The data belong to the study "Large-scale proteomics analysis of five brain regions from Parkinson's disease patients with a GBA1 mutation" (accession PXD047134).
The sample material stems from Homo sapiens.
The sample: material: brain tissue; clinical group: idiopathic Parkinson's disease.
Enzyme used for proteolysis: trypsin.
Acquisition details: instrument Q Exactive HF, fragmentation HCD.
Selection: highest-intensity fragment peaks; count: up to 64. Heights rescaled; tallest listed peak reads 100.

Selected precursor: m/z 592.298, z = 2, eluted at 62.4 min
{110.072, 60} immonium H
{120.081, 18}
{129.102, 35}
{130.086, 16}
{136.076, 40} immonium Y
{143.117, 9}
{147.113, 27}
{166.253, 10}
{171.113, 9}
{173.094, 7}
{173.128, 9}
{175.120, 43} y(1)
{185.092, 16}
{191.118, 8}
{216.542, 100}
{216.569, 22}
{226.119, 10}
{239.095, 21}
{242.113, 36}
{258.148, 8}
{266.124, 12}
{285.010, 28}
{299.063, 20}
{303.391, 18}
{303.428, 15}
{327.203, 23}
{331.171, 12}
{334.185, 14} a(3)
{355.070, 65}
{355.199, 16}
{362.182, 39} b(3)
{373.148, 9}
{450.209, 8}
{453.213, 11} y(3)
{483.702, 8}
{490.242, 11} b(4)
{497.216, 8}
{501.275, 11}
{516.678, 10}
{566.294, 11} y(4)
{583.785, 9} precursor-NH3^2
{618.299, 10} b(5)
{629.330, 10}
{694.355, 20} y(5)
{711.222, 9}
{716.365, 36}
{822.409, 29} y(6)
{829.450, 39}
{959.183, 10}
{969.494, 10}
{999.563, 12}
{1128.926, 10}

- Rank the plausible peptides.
  [-17.0265]-QIHQQLYDR [0.99]
Looks chimeric with: SPGIISQASAPR [z=2] - 185.092 = b(2), 242.113 = b(3), 355.199 = b(4), 716.365 = y(7), 829.450 = y(8), 999.563 = y(10)